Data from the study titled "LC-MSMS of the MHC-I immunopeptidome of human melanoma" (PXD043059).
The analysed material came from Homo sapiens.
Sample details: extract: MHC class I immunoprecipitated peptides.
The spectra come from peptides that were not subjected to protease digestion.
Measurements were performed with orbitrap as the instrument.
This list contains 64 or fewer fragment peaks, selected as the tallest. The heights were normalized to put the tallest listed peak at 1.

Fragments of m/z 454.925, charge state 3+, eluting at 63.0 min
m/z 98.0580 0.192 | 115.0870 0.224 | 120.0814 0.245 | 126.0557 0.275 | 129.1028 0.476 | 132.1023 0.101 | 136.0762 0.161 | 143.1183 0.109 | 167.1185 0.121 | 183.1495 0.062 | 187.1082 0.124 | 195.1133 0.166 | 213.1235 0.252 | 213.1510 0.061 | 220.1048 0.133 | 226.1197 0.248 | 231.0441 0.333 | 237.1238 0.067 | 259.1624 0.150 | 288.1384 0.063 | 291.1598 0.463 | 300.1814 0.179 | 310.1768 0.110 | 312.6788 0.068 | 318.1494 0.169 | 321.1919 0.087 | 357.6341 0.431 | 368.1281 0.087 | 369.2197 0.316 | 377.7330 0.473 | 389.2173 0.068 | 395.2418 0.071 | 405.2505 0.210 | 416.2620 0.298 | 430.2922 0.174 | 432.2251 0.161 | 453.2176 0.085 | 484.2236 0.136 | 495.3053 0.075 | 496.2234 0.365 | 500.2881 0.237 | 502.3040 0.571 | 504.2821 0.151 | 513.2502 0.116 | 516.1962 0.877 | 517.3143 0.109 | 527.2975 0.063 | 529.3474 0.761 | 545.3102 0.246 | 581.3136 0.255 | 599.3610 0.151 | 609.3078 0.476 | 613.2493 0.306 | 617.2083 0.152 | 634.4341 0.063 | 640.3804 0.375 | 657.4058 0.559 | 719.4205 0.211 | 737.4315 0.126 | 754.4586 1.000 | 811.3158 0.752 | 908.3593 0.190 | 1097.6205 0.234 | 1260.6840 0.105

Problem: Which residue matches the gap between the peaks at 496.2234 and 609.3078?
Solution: Observed difference: 113.0844. Matching residue: leucine or isoleucine (L/I). Residue mass: 113.0841.

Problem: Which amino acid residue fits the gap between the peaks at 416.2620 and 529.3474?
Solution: The two peaks differ by 113.0854; this matches leucine or isoleucine (L/I), residue mass 113.0841.

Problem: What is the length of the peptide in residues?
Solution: It has 11 residues.

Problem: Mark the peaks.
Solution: y1+ = 132.10; y3+ = 416.26; y4+ = 529.35; y5+ = 657.41; y6+ = 754.46; y6++ = 377.73; b3++ = 220.10; b4+ = 496.22; b5+ = 609.31; y5-NH3+ = 640.38; y6-NH3+ = 737.43; y6-NH3++ = 369.22; b4-CH4SO+ = 432.23; b5-CH4SO+ = 545.31; a5+ = 581.31; internal M(ox)GI = 318.15; internal YM(ox)G = 368.13; internal PQIR = 495.31; imm(Y) = 136.08

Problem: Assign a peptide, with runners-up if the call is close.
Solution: KYM(ox)GIPQIRQL (confidence 99%)

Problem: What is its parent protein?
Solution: Vacuolar protein sorting-associated protein 53 homolog (VPS53, Q5VIR6), residues 190 to 200.

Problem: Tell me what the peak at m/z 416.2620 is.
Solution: The annotation at m/z 416.2620 is y3+, which stands for the last 3 residues (RQL), charge 1+.

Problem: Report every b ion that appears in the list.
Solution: b3, b4 and b5.

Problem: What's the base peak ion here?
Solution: At m/z 754.4586 the ion is y6+, which denotes the last 6 residues (PQIRQL), charge 1+.